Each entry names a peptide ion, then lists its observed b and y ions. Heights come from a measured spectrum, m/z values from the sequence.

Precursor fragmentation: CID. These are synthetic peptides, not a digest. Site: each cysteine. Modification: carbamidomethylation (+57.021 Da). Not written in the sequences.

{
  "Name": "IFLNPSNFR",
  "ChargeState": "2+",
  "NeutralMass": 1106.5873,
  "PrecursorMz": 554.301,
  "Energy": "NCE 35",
  "mass_to_charge": [261.160, 262.135, 310.661, 322.187, 367.683, 374.244, 424.225, 436.230, 488.287, 497.759, 523.262, 585.340, 620.315, 734.358, 786.414, 847.442, 994.510],
  "RelativeIntensity": [39, 3, 2, 6, 1, 16, 13, 1, 40, 9, 4, 2, 100, 53, 2, 81, 3],
  "assignment": ["b2", "y4++", "y5++", "y2", "y6++", "b3", "y7++", "y3", "b4", "y8++", "y4", "b5", "y5", "y6", "b7", "y7", "y8"]
}

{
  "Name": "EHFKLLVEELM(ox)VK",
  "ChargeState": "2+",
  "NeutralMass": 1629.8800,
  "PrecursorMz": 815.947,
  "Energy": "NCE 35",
  "mass_to_charge": [267.109, 393.217, 414.177, 506.301, 542.272, 609.362, 619.843, 635.343, 655.356, 682.897, 693.360, 742.895, 751.426, 764.386, 768.440, 863.454, 867.509, 976.538, 996.551, 1089.622, 1125.594, 1217.717, 1238.678, 1364.786, 1385.713],
  "RelativeIntensity": [18, 12, 41, 29, 18, 6, 24, 35, 24, 24, 18, 24, 76, 76, 41, 65, 35, 100, 24, 88, 18, 47, 12, 47, 6],
  "assignment": ["b2", "y3", "b3", "y4", "b4", "y10++", "b10++", "y5", "b5", "y11++", "b11++", "b12++", "y12++", "y6", "b6", "y7", "b7", "y8", "b8", "y9", "b9", "y10", "b10", "y11", "b11"]
}

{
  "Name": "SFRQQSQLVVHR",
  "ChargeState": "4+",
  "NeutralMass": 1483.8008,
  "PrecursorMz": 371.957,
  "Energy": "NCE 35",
  "mass_to_charge": [156.593, 175.119, 196.108, 206.127, 208.471, 235.108, 251.157, 255.661, 260.137, 280.168, 312.178, 322.854, 324.167, 365.540, 376.232, 391.209, 411.246, 417.574, 419.748, 431.712, 437.570, 466.597, 483.778, 488.254, 510.315, 519.267, 537.788, 547.807, 623.399, 647.326],
  "RelativeIntensity": [2, 4, 3, 4, 5, 10, 2, 4, 5, 3, 18, 2, 9, 4, 2, 2, 53, 100, 25, 4, 1, 25, 4, 12, 9, 3, 3, 2, 4, 1],
  "assignment": ["y2++", "y1", "b3++", "y3++", "y5+++", "b2", "y6+++", "y4++", "b4++", "y7+++", "y2", "y8+++", "b5++", "y9+++", "y6++", "b3", "y3", "y10+++", "y7++", "b7++", "b11+++", "y11+++", "y8++", "b8++", "y4", "b4", "b9++", "y9++", "y5", "b5"]
}

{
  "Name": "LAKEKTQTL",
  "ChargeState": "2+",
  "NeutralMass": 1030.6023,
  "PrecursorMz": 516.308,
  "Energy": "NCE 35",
  "mass_to_charge": [185.128, 233.150, 313.223, 361.208, 400.237, 424.248, 442.266, 450.761, 459.766, 462.256, 570.361, 590.351, 671.409, 719.393, 799.467, 847.488, 900.515, 918.525],
  "RelativeIntensity": [5, 9, 3, 1, 1, 100, 40, 27, 54, 5, 9, 13, 4, 31, 14, 15, 2, 3],
  "assignment": ["b2", "y2", "b3", "y3", "b7++", "y7++", "b4", "b8++", "y8++", "y4", "b5", "y5", "b6", "y6", "b7", "y7", "b8", "y8"]
}

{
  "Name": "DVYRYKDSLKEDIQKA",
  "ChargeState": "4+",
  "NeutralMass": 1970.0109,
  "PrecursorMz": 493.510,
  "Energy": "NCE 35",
  "mass_to_charge": [215.103, 218.150, 346.208, 413.216, 416.232, 423.559, 425.570, 459.293, 466.574, 470.730, 472.774, 479.924, 504.916, 514.246, 516.290, 531.958, 534.267, 542.611, 570.788, 573.804, 574.320, 585.297, 586.312, 619.335, 634.835, 637.851, 697.330, 699.357, 703.362, 719.383, 756.870, 813.412, 825.425, 877.441, 878.965, 1140.568],
  "RelativeIntensity": [6, 5, 3, 2, 4, 1, 1, 9, 12, 6, 6, 4, 7, 2, 10, 4, 4, 4, 5, 12, 21, 7, 100, 4, 22, 2, 3, 2, 4, 1, 4, 4, 3, 8, 2, 1],
  "assignment": ["b2", "y2", "y3", "b6++", "y7++", "b10+++", "y11+++", "y4", "b11+++", "b7++", "y8++", "y12+++", "b12+++", "b8++", "y9++", "y13+++", "b4", "b13+++", "b9++", "y10++", "y5", "b14+++", "y14+++", "y15+++", "b10++", "y11++", "b5", "b11++", "y6", "y12++", "b12++", "b13++", "b6", "b14++", "y14++", "b9"]
}

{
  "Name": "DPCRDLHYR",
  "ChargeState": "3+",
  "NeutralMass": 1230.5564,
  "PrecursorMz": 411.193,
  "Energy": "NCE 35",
  "mass_to_charge": [238.124, 294.666, 338.182, 373.118, 447.698, 475.241, 510.246, 529.219, 644.246],
  "RelativeIntensity": [4, 25, 3, 100, 1, 2, 3, 4, 8],
  "assignment": ["y3++", "y4++", "y2", "b3", "b7++", "y3", "y7++", "b4", "b5"]
}

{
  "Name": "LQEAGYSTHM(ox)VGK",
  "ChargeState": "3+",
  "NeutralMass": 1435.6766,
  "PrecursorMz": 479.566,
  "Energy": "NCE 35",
  "mass_to_charge": [225.623, 242.150, 371.193, 388.192, 442.230, 450.238, 469.724, 533.753, 587.297, 598.274, 645.793, 662.314, 688.345, 775.377],
  "RelativeIntensity": [9, 25, 4, 3, 6, 1, 1, 19, 2, 100, 2, 24, 1, 3],
  "assignment": ["y4++", "b2", "b3", "y7++", "b4", "y4", "y8++", "y10++", "y5", "y11++", "b12++", "b6", "y6", "y7"]
}

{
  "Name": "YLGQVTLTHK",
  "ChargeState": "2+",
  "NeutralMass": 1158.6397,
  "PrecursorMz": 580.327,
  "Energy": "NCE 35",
  "mass_to_charge": [277.155, 284.172, 334.176, 349.713, 385.219, 413.743, 442.253, 462.235, 498.303, 561.303, 599.351, 662.351, 698.420, 775.435, 826.478, 876.483, 883.500, 996.584, 1013.541],
  "RelativeIntensity": [19, 3, 4, 1, 10, 1, 51, 8, 27, 10, 38, 3, 37, 3, 8, 2, 100, 4, 7],
  "assignment": ["b2", "y2", "b3", "y6++", "y3", "y7++", "y8++", "b4", "y4", "b5", "y5", "b6", "y6", "b7", "y7", "b8", "y8", "y9", "b9"]
}

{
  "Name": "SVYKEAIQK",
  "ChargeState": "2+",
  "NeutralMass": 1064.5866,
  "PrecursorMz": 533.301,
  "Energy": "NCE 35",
  "mass_to_charge": [187.108, 239.637, 275.171, 350.171, 358.719, 388.255, 440.250, 459.293, 460.248, 478.266, 489.785, 588.335, 607.309, 678.346, 716.430, 791.430, 879.493, 919.488],
  "RelativeIntensity": [6, 3, 6, 5, 4, 6, 100, 17, 3, 2, 4, 52, 7, 8, 33, 16, 51, 10],
  "assignment": ["b2", "b4++", "y2", "b3", "y6++", "y3", "y7++", "y4", "b8++", "b4", "y8++", "y5", "b5", "b6", "y6", "b7", "y7", "b8"]
}